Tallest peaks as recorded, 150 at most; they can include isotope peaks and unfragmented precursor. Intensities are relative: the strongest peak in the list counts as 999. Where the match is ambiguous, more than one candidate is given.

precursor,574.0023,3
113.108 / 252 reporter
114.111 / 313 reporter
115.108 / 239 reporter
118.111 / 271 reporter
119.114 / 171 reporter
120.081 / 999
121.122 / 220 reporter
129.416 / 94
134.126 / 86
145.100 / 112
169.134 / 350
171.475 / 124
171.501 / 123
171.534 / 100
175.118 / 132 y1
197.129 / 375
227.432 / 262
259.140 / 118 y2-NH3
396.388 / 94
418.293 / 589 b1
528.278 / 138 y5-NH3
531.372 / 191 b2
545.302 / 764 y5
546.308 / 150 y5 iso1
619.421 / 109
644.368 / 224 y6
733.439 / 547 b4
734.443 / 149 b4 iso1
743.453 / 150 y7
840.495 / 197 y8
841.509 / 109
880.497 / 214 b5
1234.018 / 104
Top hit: [+304.2054]-LLSDFPVVPTATR [0.99]
Mods: an iTRAQ 8-plex tag on the N-terminus | Chemical formula: C72[13C]7H130N19[15N]O22 | Calculated mass: 1718.9874 Da | Precursor mass error: -1.3 ppm | Explained intensity: 62% | Bond coverage: 8 of 12 | Precursor neutral mass: 1718.985 Da | Residues the ladder does not order: S3-D4, P9-T12

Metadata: The sample was prepared from Capra hircus. Conditions of this sample: strain: Anhui white goat; material: ovary; itraq mix: prepubertal and pubertal ovaries. The enzyme used for digestion was trypsin. Recorded on Q Exactive HF.